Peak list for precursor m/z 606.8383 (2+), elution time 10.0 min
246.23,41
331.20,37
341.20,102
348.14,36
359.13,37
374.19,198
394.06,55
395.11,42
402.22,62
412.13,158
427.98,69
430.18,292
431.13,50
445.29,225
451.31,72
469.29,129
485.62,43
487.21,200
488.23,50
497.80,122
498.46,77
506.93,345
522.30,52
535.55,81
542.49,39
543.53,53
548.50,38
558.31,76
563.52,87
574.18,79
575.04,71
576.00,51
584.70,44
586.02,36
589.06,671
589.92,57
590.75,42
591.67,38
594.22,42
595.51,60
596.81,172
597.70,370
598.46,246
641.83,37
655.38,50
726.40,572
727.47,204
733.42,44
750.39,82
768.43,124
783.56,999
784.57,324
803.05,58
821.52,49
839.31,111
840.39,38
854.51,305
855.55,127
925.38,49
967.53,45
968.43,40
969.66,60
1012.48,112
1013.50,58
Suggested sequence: VTSAAGPAIAGAAR [0.99]
PTMs: none | Elemental formula: C51H89N17O17 | Error: -0.2 ppm | Share of listed intensity explained: 68% | Protein: ATP synthase subunit g (LEL_01129, A0A168KEE7) | Neutral mass: 1211.662 Da | Stretches of unproven order: V1-T2, S3-A4, P7-A8, G11-A12, A13-R14
Assigned peaks: 783.56 is y9; 726.40 is y8; 597.70 is precursor-H2O++; 506.93 is y12++; 784.57 is y9 iso1; 854.51 is y10; 430.18 is b5; 445.29 is y5; 727.47 is y8 iso1; 487.21 is b6; 374.19 is y4; 412.13 is b5-H2O; 469.29 is b6-H2O; 855.55 is y10 iso1; 768.43 is b9; 497.80 is y12-H2O++; 1012.48 is y12; 839.31 is b10; 341.20 is b4-H2O; 750.39 is b9-H2O; 558.31 is y6; 402.22 is a5; 1013.50 is y12 iso1; 431.13 is b5 iso1; 488.23 is b6 iso1; 655.38 is b8; 821.52 is b10-H2O; 967.53 is b12; 246.23 is y2; 840.39 is b10 iso1; 331.20 is a4; 359.13 is b4

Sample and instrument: Cell pellets lysed in LDS buffer with bead-beating, short SDS-PAGE migration, in-gel trypsin digestion, nanoLC C18 gradient, LTQ-Orbitrap XL MS/MS. The protease used was trypsin. Fragment masses are of low resolution, good to about 0.5 m/z.